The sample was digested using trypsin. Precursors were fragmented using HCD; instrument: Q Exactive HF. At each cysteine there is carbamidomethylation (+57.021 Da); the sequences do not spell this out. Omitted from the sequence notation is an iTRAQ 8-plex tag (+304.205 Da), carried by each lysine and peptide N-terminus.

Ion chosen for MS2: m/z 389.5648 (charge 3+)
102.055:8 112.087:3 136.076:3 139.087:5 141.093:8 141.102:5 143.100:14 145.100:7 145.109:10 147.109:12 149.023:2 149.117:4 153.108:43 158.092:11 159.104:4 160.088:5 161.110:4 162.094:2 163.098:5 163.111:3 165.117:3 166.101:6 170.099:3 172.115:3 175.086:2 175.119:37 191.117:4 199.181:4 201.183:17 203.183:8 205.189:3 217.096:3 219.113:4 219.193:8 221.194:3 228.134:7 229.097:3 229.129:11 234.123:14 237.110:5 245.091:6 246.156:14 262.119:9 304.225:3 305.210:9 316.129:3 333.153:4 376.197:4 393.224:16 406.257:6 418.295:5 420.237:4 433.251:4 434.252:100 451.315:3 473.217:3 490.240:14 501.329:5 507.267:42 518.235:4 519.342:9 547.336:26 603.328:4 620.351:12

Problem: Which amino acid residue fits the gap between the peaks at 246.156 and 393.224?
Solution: For a gap of 147.068, the match is phenylalanine (F), with residue mass 147.068.

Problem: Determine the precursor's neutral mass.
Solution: Neutral mass: 1165.673 Da; formula: (m/z − 1.00728) × 3.

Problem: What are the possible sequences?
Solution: ELLNFAR
Certainty: 0.99

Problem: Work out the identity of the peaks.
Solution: 102.06 (immonium E) | 112.09 (immonium R-NH3) | 158.09 (y(1)-NH3) | 175.12 (y(1)) | 191.12 (internal-FA-CO) | 219.11 (internal-FA) | 228.13 (internal-LN) | 229.13 (y(2)-NH3) | 234.12 (internal-NF-CO) | 246.16 (y(2)) | 262.12 (internal-NF) | 305.21 (intact tag) | 333.15 (internal-NFA) | 376.20 (y(3)-NH3) | 393.22 (y(3)) | 406.26 (a(1)) | 434.25 (b(1)) | 490.24 (y(4)-NH3) | 507.27 (y(4)) | 519.34 (a(2)) | 547.34 (b(2)) | 603.33 (y(5)-NH3) | 620.35 (y(5))

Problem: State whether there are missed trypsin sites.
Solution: Zero.

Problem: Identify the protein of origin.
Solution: Water-soluble carotenoid protein (MAE_18910, B0JWN3), residues 313 to 319.